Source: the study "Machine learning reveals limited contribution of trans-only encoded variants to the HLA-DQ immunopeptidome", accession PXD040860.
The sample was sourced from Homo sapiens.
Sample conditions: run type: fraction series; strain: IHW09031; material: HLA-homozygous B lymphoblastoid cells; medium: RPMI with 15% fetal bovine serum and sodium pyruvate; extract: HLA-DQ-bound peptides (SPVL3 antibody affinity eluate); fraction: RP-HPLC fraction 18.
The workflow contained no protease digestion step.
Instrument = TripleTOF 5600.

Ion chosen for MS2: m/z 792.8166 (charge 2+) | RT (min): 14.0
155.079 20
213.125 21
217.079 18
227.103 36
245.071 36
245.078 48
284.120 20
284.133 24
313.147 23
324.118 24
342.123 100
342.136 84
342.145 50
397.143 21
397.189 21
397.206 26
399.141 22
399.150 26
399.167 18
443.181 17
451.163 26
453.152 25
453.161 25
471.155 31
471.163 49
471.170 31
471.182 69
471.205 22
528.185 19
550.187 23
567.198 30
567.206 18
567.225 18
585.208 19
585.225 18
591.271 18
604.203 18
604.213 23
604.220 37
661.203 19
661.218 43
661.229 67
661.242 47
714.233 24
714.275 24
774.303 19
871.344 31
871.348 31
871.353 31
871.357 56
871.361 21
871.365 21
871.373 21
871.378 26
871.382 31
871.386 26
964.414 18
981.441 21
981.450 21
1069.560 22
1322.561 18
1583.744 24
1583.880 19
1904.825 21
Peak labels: y5 604.213, y6 661.229, y7 774.303, y8 871.365, b5 585.208, b6 714.275, b9 981.441, b12 1322.561, y2-H2O 245.078, b3-NH3 324.118, b4-NH3 453.161, b5-H2O 567.206, b9-NH3 964.414, a3 313.147
Likeliest peptide: ENPEDEPLGPEDED [strong, 90%]
Modifications: none | Formula: C64H93N15O32 | Theoretical neutral mass: 1583.6111 Da | Mass error: +4.8 ppm | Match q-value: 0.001 | Source protein: B-lymphocyte antigen CD19 (CD19, P15391) | Position in protein: 440-453 | Protein's organism: Homo sapiens